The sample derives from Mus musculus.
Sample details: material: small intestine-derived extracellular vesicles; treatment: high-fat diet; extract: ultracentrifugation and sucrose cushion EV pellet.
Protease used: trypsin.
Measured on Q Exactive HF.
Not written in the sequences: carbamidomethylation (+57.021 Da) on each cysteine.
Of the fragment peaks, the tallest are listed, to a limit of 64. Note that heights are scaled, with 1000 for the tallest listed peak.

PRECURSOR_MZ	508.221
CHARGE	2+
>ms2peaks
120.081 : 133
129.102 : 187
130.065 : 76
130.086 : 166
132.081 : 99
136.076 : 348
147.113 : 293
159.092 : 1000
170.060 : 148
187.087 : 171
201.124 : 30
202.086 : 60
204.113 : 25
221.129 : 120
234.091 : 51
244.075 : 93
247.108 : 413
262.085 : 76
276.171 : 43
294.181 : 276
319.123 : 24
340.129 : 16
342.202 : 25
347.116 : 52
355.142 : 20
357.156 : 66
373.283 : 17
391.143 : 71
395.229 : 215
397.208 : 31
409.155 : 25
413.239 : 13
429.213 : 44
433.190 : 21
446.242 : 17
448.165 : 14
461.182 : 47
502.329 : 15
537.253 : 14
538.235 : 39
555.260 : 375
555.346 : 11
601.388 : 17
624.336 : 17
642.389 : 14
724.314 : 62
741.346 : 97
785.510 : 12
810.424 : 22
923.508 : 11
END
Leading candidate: [-17.0265]-QYWCTFK
Certainty: very high
PTMs: cyclisation to pyroglutamate on the N-terminus
Molecular formula: C49H62N10O12S
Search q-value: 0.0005
Protein's organism: Mus musculus
Assigned peaks: 120.081 immonium F, 129.102 y1-H2O, 130.086 y1-NH3, 136.076 immonium Y, 147.113 y1, 159.092 immonium W, 234.091 CT-CO internal, 244.075 CT-H2O internal, 247.108 a2, 262.085 CT internal, 276.171 y2-H2O, 294.181 y2, 319.123 WC-CO internal, 347.116 WC internal, 391.143 CTF-H2O internal, 395.229 y3, 409.155 CTF internal, 433.190 a3, 448.165 WCT internal, 461.182 b3, 537.253 y4-H2O, 538.235 y4-NH3, 555.260 y4, 724.314 y5-NH3, 741.346 y5